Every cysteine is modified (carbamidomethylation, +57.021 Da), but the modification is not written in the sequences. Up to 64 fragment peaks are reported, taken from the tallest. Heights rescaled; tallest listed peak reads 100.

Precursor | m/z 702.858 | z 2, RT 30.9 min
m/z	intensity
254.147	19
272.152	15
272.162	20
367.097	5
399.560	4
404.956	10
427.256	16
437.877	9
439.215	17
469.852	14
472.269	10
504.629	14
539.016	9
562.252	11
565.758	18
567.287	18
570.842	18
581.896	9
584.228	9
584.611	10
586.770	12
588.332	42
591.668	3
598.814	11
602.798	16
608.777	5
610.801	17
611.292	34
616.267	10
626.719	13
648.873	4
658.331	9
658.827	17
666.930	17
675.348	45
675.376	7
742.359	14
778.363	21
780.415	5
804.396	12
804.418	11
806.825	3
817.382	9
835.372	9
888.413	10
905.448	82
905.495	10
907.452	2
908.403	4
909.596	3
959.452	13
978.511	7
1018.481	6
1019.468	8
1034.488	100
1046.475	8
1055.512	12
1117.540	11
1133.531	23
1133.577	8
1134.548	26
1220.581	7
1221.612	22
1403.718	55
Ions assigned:
254.147: b3-H2O
272.162: b3
567.287: y9++
588.332: y4
610.801: y10++
658.331: y5-NH3
658.827: y11-NH3++
675.348: y5
804.396: y6
817.382: b8
888.413: y7-NH3
905.448: y7
1034.488: y8
1133.577: y9
1220.581: y10
Candidate peptides:
1) ALSVETESHIYR - high, 99%
Formula: C61H97N17O21
Bonds covered: 7 of 11
Protein match: Transmembrane reductase CYB561D2 (CYB561D2, Q5E965)
Protein's organism: Bos taurus
Neutral mass: 1403.701 Da

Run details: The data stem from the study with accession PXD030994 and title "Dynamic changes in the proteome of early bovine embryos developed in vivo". Species: Bos taurus. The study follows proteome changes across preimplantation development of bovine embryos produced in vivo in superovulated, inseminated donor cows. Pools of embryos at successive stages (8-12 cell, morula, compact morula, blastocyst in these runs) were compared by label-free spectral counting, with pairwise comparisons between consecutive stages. The sample: strain: Holstein (donor dams); material: pooled embryos; setting: developed in vivo; time: 8-12 cell stage. The protease here was trypsin. Spectrometer: timsTOF Pro.